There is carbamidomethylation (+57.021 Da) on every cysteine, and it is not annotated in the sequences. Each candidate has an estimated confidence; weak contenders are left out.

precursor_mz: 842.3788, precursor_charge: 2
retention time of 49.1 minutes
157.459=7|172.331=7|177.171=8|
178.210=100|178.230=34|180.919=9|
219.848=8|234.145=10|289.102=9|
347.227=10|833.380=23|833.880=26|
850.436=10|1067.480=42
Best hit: QDMK[GG]GCMTAAEISK, probability 0.90
Modified residues: a diglycine remnant of ubiquitin on K4
Molecular formula: C66H114N20O25S3
Calculated monoisotopic mass: 1682.7426 Da
Precursor error: +0.3 ppm
Bond coverage: 4 of 13
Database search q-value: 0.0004
Protein: ADP-ribosylation factor-like protein 5B (ARL5B, Q96KC2)
Residues: 127-140
Observed mass: 1682.743 Da
Stretches of unproven order: Q1-K4, G5-C6, M7-E11, S13-K14
Assigned peaks: y2 (234.15); y3 (347.23); precursor-H2O++ (833.38); precursor-NH3++ (833.88); y8 (850.44); y10 (1067.48)

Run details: Biological source: Homo sapiens. Digested with trypsin. Acquired on Orbitrap Fusion Lumos with HCD.